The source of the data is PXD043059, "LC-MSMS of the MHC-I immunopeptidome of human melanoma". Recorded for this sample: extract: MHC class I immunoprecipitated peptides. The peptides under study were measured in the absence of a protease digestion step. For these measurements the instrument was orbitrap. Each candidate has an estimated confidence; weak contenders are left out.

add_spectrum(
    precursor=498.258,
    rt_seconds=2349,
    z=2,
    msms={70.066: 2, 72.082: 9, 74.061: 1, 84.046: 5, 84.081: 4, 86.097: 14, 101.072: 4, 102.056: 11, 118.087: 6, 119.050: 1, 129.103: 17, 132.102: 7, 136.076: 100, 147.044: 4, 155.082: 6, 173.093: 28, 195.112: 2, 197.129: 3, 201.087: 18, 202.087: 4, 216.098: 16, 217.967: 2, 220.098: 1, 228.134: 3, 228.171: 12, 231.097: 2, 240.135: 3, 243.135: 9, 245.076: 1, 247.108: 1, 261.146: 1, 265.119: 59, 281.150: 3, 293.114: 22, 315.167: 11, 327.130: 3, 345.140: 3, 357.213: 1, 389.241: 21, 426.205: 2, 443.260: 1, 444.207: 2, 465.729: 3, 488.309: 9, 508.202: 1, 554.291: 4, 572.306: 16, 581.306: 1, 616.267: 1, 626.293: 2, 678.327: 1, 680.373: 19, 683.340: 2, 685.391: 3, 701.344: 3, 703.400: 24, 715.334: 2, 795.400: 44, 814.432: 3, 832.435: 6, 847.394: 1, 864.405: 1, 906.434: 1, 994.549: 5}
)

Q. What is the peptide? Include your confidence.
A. YESQVKEI [very strong, 99%]

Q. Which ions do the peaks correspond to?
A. Imm-Y at 136.076 | a2+ at 265.119 | y6+ at 703.400 | b2+ at 293.114 | y3+ at 389.241 | int SQ at 216.098 | Imm-L/I at 86.097 | int VK at 228.171 | int SQV at 315.167 | Imm-E at 102.056 | y2-H2O+ at 243.135 | y4+ at 488.309 | Imm-V at 72.082 | y1+ at 132.102 | y7+ at 832.435 | Imm-E-H2O at 84.046 | Imm-K-NH3 at 84.081 | Imm-Q at 101.072 | y6-H2O+ at 685.391 | int ESQ-H2O at 327.130 | int ESQ at 345.140 | y7-H2O+ at 814.432 | int QV at 228.134 | int ESQV at 444.207 | int SQVK at 443.260 | int VKE at 357.213 | y2+ at 261.146 | b7+ at 864.405 | b7-NH3+ at 847.394 | b4+ at 508.202

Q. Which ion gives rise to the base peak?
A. m/z 136.076 is Imm-Y: the immonium ion of tyrosine.

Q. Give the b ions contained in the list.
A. b2, b4 and b7.

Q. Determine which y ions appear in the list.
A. y1, y2, y3, y4, y6 and y7.

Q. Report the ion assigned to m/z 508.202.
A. The ion b4+ gives the peak at m/z 508.202; it corresponds to the first 4 residues (YESQ), charge 1+.